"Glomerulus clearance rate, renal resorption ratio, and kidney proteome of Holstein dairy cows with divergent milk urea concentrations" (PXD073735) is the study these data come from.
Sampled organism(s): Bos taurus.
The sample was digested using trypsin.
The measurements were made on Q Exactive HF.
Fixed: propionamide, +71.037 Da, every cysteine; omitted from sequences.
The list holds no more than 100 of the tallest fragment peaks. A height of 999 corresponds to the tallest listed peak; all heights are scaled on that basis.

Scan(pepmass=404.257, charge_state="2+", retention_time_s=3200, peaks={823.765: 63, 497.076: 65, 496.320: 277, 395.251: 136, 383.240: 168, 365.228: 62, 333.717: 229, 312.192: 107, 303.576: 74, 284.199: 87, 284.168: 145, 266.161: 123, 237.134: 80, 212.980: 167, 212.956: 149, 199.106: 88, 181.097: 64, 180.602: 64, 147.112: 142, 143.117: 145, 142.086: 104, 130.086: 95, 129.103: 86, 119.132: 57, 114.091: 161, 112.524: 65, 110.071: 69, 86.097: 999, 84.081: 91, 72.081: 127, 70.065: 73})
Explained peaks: 72.08 is Imm-V, 84.08 is Imm-K-NH3, 86.10 is Imm-L/I, 110.07 is Imm-H, 114.09 is a1, 129.10 is y1-H2O, 130.09 is y1-NH3, 142.09 is b1, 147.11 is y1, 181.10 is b2-H2O, 199.11 is b2, 237.13 is internal-VH, 266.16 is y2-H2O, 284.17 is y2, 284.20 is a3, 312.19 is b3, 333.72 is y6++, 365.23 is y3-H2O, 383.24 is y3, 395.25 is parent-H2O++, 496.32 is y4
Rank 1: [Formyl]-IGLIVHK
Estimated probability: 0.90
Modified residues: formylation on the N-terminus
Chemical formula: C38H66N10O9
Calculated mass: 806.5014 Da
Bonds covered: 6 of 6
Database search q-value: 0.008
Source protein: 4-hydroxy-2-oxoglutarate aldolase, mitochondrial (HOGA1, Q0P5I5)
Position in protein: 205-211
Neutral mass: 806.499 Da